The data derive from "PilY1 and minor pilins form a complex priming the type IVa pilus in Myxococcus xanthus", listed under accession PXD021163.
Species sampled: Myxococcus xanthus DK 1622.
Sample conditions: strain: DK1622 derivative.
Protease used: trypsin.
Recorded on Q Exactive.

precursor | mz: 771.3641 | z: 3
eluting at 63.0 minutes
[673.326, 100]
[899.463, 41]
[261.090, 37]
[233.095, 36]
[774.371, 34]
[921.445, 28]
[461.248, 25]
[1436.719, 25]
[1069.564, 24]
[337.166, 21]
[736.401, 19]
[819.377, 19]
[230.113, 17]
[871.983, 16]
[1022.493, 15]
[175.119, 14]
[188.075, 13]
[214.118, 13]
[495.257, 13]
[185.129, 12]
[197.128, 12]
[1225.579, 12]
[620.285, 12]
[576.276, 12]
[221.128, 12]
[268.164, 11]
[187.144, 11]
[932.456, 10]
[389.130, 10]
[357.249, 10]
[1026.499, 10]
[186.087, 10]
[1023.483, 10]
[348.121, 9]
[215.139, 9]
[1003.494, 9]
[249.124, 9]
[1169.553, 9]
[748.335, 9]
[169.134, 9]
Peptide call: MESADDVKPVAFTFTPDQTGR, probability 99%
Chemical formula: C100H154N26O35S; Calculated monoisotopic mass: 2311.0791 Da; Mass error: -3.7 ppm; Share of listed intensity explained: 63%; Cleavages seen: 11 of 20; Source protein: Putative glutamine amidotransferase domain-containing protein (MXAN_5863, Q1D023); Location: 272-292; Taxon: Myxococcus xanthus; Measured neutral mass: 2311.070 Da
Fragment ions:
* 169.13 = internal-PV-CO
* 175.12 = y1
* 197.13 = internal-PV
* 221.13 = internal-FT-CO
* 230.11 = internal-QT
* 233.10 = a2
* 249.12 = internal-FT
* 261.09 = b2
* 268.16 = internal-PVA
* 337.17 = y6++
* 348.12 = b3
* 389.13 = internal-SADD
* 461.25 = y4
* 576.28 = y5
* 673.33 = y6
* 774.37 = y7
* 921.45 = y8
* 1022.49 = y9
* 1026.50 = y19++
* 1169.55 = y10
* 1436.72 = y13